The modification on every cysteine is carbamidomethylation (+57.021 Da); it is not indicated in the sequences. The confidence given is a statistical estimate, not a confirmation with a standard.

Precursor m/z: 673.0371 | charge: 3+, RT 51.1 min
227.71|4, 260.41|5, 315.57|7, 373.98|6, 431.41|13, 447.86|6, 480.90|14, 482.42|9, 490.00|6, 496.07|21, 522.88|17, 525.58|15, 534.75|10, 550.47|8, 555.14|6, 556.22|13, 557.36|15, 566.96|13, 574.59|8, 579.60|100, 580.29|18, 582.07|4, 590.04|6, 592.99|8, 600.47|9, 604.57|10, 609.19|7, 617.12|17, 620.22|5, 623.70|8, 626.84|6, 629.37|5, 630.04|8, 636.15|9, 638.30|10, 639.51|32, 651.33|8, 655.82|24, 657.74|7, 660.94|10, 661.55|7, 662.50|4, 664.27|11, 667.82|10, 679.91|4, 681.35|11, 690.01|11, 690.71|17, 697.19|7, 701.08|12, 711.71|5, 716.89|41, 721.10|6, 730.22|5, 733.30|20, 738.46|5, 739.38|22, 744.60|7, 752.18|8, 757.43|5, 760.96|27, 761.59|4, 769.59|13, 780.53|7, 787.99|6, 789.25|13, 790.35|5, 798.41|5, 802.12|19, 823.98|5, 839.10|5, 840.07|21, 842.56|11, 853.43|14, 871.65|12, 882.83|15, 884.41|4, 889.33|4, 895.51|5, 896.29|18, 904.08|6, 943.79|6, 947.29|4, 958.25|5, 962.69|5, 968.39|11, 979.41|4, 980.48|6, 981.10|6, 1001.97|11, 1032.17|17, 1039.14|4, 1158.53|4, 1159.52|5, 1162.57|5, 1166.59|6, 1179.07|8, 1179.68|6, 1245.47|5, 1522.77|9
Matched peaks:
* 496.07 = y4
* 566.96 = y5 +A
* 896.29 = y17(2+)
* 979.41 = b9
* 525.58 = b10(2+) +A
* 1179.68 = b11 +E
* 639.51 = b12(2+) +V
* 871.65 = b17(2+)
* 716.89 = b14-H2O(2+)
* 638.30 = b6 or y6
* 681.35 = b13-H2O(2+) or y13-H2O(2+)
* 690.71 = y13(2+) or b13(2+)
Possible sequences:
* LLSLNPELVAEVTAAYGEK (good, 90%)
Modifications: none
Formula: C91H149N21O30
Share of listed intensity explained: 19%
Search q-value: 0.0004
Source protein: Polyribonucleotide nucleotidyltransferase (pnp, A0A2T5IRH4)
Location: 234-252

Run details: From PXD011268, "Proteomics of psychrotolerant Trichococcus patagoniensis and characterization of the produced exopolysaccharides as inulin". In terms of species, the sample is from Trichococcus patagoniensis. Sample conditions: strain: DSM 18806T; material: cells; treatment: growth at 0 °C; extract: French press lysate, in-gel tryptic digest; fraction: gel slice b. The digesting enzyme was trypsin. Peptides were fragmented with CID and the spectra were recorded on LTQ Orbitrap. Fragment masses are of low resolution, good to about 0.5 m/z.